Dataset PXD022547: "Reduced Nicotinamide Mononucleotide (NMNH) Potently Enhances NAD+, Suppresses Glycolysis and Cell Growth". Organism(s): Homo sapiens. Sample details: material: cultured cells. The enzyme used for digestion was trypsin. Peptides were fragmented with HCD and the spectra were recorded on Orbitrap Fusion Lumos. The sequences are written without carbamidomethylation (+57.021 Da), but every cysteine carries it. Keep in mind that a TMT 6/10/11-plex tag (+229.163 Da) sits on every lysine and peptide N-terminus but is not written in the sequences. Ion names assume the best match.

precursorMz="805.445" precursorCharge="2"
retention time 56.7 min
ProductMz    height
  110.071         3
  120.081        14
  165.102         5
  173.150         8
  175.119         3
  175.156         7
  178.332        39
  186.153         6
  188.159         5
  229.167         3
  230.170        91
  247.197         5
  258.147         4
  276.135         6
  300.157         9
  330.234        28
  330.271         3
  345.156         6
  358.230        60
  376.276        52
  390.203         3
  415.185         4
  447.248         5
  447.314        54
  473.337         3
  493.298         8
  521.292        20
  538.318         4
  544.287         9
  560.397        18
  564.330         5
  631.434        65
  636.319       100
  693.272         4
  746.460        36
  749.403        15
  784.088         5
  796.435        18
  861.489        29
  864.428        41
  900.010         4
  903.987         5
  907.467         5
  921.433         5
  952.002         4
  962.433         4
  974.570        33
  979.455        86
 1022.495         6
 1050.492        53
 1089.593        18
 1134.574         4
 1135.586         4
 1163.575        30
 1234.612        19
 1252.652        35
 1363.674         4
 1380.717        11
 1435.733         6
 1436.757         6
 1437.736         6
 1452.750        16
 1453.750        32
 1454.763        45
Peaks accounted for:
376.28 → y1
447.31 → y2
560.40 → y3
631.43 → y4
746.46 → y5
861.49 → y6
974.57 → y7
1089.59 → y8
1252.65 → y9
358.23 → b1
521.29 → b2
636.32 → b3
749.40 → b4
864.43 → b5
979.46 → b6
1050.49 → b7
1163.58 → b8
1234.61 → b9
962.43 → b6-NH3
330.23 → a1
493.30 → a2
1022.50 → a7
1135.59 → a8
796.44 → precursor-H2O 2+
300.16 → internal DAI
415.19 → internal IDDA
230.17 → tag ion
Candidates, best first:
#1 QYDIDDAIAK, very high
Modifications: only the fixed ones; Elemental formula: C66[13C]8H118N14[15N]2O23; Theoretical neutral mass: 1608.8765 Da; Backbone bonds with an ion: 9 of 9; Species: Homo sapiens; Neutral mass: 1608.875 Da